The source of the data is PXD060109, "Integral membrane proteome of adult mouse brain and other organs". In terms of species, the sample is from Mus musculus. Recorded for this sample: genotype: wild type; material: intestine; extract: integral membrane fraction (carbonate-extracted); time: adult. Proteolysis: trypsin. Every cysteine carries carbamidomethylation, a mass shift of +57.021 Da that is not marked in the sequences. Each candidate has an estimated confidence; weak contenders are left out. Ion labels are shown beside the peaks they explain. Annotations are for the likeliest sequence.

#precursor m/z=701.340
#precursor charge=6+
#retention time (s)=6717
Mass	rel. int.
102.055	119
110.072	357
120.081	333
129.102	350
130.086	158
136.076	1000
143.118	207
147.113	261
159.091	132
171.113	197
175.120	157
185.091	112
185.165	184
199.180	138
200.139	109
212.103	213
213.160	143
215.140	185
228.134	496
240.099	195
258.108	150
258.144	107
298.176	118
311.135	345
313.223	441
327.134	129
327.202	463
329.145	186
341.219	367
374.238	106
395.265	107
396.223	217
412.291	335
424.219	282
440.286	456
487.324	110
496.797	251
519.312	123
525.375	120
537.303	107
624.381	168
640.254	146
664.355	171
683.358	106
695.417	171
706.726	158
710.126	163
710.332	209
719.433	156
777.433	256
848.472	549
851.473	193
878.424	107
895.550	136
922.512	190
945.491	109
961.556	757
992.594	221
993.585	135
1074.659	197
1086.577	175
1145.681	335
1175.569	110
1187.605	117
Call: unknown
Precursor neutral mass: 4201.996 Da